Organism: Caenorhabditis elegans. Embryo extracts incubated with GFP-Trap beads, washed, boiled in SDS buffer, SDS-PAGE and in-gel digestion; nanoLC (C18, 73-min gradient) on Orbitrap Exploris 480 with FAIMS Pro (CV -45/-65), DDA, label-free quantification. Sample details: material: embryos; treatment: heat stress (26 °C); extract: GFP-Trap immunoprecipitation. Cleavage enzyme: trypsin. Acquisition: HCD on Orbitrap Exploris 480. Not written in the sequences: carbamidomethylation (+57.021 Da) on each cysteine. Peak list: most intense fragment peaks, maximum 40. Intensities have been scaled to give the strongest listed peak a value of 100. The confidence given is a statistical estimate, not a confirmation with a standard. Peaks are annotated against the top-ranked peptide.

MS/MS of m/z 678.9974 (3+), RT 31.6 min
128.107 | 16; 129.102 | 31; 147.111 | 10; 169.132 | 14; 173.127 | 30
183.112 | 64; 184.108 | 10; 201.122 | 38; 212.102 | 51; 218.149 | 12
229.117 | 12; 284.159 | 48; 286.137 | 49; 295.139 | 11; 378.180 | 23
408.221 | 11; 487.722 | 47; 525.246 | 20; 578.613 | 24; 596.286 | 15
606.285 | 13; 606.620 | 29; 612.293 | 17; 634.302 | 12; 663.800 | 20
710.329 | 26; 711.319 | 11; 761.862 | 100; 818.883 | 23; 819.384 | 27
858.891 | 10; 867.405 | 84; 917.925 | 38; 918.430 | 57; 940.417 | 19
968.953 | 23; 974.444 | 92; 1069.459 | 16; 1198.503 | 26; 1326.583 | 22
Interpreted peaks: 129.102: y1-H2O, 147.111: y1, 173.127: a2, 183.112: b2-H2O, 184.108: internal PN-CO, 201.122: b2, 212.102: internal PN, 218.149: y2, 284.159: b3-H2O, 378.180: y3, 408.221: internal PNPV, 525.246: y4, 596.286: y5, 612.293: y16(3+), 663.800: y11(2+), 710.329: y6, 761.862: y13(2+), 818.883: y14(2+), 819.384: y14(2+) 13C, 858.891: y15-NH3(2+), 867.405: y15(2+), 917.925: y16(2+), 918.430: y16(2+) 13C, 940.417: y8, 1069.459: y9, 1198.503: y10, 1326.583: y11
Likeliest peptide: VTTPNPVKEETENAFCAK
Confidence: firm
Other possibilities: none in contention
Modified residues: only the fixed ones | Chemical formula: C87H139N23O31S | Precursor error: -1.2 ppm | Intensity explained: 71% | Cleavages seen: 14 of 17 | Protein match: ANK_REP_REGION domain-containing protein (CELE_T07C4.3, A0A8S4SL88) | Residues: 430-447 | Organism: Caenorhabditis elegans | Precursor neutral mass: 2033.970 Da | Order taken from the database: V1-T2, P6-V7, T11-E12